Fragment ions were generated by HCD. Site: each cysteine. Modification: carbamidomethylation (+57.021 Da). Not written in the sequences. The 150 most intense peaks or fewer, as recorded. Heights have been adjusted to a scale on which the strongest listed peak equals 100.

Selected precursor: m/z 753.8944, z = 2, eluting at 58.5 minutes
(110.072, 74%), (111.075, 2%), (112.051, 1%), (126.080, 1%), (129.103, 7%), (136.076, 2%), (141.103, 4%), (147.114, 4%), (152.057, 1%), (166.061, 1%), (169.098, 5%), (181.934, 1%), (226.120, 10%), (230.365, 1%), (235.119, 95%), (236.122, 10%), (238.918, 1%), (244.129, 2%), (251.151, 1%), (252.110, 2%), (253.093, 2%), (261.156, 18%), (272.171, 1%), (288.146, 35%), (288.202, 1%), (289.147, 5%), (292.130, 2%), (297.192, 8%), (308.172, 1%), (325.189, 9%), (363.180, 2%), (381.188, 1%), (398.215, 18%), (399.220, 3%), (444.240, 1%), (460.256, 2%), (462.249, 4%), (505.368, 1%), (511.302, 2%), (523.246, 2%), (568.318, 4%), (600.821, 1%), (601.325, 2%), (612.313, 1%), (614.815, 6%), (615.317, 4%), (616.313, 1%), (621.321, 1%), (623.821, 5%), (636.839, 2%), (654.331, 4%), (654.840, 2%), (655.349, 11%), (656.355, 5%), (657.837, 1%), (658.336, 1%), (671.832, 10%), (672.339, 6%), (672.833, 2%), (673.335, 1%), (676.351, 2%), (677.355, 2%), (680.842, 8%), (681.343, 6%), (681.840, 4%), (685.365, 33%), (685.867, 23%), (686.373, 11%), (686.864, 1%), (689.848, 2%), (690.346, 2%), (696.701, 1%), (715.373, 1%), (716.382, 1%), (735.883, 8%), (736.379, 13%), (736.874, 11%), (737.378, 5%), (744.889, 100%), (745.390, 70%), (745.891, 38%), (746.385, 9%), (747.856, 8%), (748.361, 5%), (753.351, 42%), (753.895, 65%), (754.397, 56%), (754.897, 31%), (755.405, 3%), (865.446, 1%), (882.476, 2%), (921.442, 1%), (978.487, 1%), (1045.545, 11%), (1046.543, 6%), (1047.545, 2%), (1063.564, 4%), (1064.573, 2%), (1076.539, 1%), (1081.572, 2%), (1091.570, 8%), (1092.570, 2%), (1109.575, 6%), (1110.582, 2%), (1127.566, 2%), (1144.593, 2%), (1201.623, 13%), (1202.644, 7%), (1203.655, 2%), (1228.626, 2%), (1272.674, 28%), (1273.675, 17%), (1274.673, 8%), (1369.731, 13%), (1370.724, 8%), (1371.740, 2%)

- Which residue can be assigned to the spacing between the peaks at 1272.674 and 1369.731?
  Peak-to-peak difference 97.057; matches proline (P), residue mass 97.053.

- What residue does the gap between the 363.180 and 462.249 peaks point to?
  A gap of 99.069 fits valine (V), residue mass 99.068.

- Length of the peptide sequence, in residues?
  14 residues in total.

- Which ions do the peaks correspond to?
  y1+ (147.114) | y2+ (261.156) | y3+ (398.215) | y4+ (511.302) | y5+ (568.318) | y6+ (655.349) | y8+ (882.476) | y9+ (1045.545) | y10+ (1144.593) | y11+ (1201.623) | y11++ (601.325) | y12+ (1272.674) | y12++ (636.839) | y13+ (1369.731) | y13++ (685.365) | b2+ (235.119) | b4+ (363.180) | b5+ (462.249) | b11+ (1109.575) | b12++ (623.821) | b13++ (680.842) | y1-H2O+ (129.103) | y2-NH3+ (244.129) | y3-NH3+ (381.188) | y8-NH3+ (865.446) | y10-NH3+ (1127.566) | y13-H2O++ (676.351) | b3-H2O+ (288.146) | b5-H2O+ (444.240) | b9-H2O+ (921.442) | b10-H2O+ (978.487) | b11-H2O+ (1091.570) | b12-H2O+ (1228.626) | b12-H2O++ (614.815) | b13-H2O++ (671.832) | parent-H2O++ (744.889) | parent++ (753.895) | int(PA-CO) (141.103) | int(PA) (169.098) | int(PAG) (226.120) | int(LH) (251.151) | int(HN) (252.110) | int(YQ) (292.130) | int(GLH) (308.172) | int(PAGV) (325.189) | int(PAGVYQ) (616.313) | imm(H) (110.072) | imm(Y) (136.076) | imm(H) 13C (111.075) | b2+ 13C (236.122) | b3-H2O+ 13C (289.147) | y3+ 13C (399.220) | b12-H2O++ 13C (615.317) | y6+ 13C (656.355) | b13-H2O++ 13C (672.339) | b13++ 13C (681.343) | b13++ 13C2 (681.840) | y13++ 13C (685.867) | y13++ 13C2 (686.373) | parent-H2O++ 13C (745.390) | parent-H2O++ 13C2 (745.891) | parent++ 13C (754.397) | parent++ 13C2 (754.897) | parent++ 13C3 (755.405) | y9+ 13C (1046.543) | y9+ 13C2 (1047.545) | b11-H2O+ 13C (1092.570) | b11+ 13C (1110.582) | y12+ 13C (1273.675) | y12+ 13C2 (1274.673) | y13+ 13C (1370.724) | y13+ 13C2 (1371.740)

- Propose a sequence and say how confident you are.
  HPAGVYQVSGLHNK (99%)

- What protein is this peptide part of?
  Tensin-1 (TNS1, Q9HBL0), residues 1353 to 1366.

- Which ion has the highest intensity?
  m/z 744.889 is assigned as parent-H2O++, that is, the whole peptide after loss of water.